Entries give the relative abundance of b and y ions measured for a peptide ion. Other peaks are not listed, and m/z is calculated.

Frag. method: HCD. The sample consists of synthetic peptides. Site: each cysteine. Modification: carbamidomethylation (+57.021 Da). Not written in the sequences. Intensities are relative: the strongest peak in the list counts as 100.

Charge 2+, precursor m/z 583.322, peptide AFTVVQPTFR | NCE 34
175.119 <11> = y1
219.113 <28> = b2
320.160 <23> = b3
322.187 <3> = y2
419.229 <4> = b4
423.235 <3> = y3
520.288 <69> = y4
648.346 <43> = y5
747.415 <100> = y6
846.483 <39> = y7
947.531 <56> = y8

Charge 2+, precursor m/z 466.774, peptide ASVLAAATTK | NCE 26
147.113 <2> = y1
159.076 <19> = b2
248.160 <4> = y2
258.145 <25> = b3
338.205 <7> = y7 2+
349.208 <7> = y3
371.229 <13> = b4
387.740 <19> = y8 2+
420.245 <9> = y4
431.256 <2> = y9 2+
442.266 <4> = b5
491.282 <33> = y5
562.320 <100> = y6
675.404 <84> = y7
774.472 <18> = y8
861.504 <4> = y9

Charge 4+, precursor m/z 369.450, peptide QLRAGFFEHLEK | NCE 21
147.113 <15> = y1
263.653 <15> = y4 2+
268.141 <6> = y6 3+
276.155 <7> = y2
317.164 <12> = y7 3+
328.174 <11> = y5 2+
389.239 <18> = y3
401.708 <100> = y6 2+
411.884 <17> = y10 3+
443.563 <16> = b11 3+
449.579 <30> = y11 3+
475.248 <25> = b8 2+
503.753 <18> = y8 2+
526.298 <27> = y4
539.272 <4> = y9 2+
655.341 <23> = y5
802.409 <15> = y6